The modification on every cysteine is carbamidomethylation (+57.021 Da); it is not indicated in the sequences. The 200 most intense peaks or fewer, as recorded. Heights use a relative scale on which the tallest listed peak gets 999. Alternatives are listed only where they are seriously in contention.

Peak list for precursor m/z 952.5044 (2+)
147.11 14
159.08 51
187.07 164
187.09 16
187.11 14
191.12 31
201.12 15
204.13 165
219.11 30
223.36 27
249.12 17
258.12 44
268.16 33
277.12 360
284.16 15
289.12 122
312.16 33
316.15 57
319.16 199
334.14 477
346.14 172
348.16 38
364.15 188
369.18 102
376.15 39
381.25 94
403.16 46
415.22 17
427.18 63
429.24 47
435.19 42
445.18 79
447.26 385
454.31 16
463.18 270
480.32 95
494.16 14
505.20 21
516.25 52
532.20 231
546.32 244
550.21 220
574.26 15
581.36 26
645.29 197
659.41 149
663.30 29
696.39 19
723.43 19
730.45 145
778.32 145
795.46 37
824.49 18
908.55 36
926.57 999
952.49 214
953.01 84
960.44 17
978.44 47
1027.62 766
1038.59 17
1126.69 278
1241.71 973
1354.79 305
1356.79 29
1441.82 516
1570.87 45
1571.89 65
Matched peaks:
- 147.11: y1 +K
- 204.13: y2 +G
- 319.16: y3 +D
- 447.26: y4 +K
- 546.32: y5 +V
- 659.41: y6 +L
- 730.45: y7 +A
- 926.57: y9 +PV
- 1027.62: y10 +T
- 1126.69: y11 +V
- 1241.71: y12 +D
- 1354.79: y13 +I
- 1441.82: y14 +S
- 1570.87: y15 +E
- 187.07: b2 +DA
- 334.14: b3 +F
- 463.18: b4 +E
- 550.21: b5 +S
- 663.30: b6 +I
- 778.32: b7 +D
- 978.44: b9 +VT
- 187.11: y2-NH3
- 429.24: y4-H2O
- 908.55: y9-H2O
- 532.20: b5-H2O
- 645.29: b6-H2O
- 960.44: b9-H2O
- 159.08: a2
- 435.19: a4
- 191.12: AF-CO internal
- 201.12: SI internal
- 219.11: AF internal
- 249.12: FE-CO internal
- 268.16: PVA internal
- 277.12: FE internal
- 316.15: SID internal
- 346.14: FES-H2O internal
- 348.16: AFE internal
- 364.15: FES internal
- 381.25: PVAL internal
- 415.22: SIDV internal
- 480.32: PVALV internal
Potential peptides:
1. DAFESIDVTPVALVKDGK (almost certain, 99%)
PTMs: none; Precursor error: +0.2 ppm; Matched intensity: 87%; Bond coverage: 15 of 17; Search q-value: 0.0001; Measured neutral mass: 1902.994 Da; Residues the ladder does not order: D1-A2, P10-V11

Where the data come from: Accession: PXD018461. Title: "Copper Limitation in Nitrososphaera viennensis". The sample was obtained from Nitrososphaera viennensis EN76. The protease here was trypsin. Instrument: Q Exactive Plus. Multiply charged fragments may be listed at their singly charged m/z, since the data were charge-deconvoluted.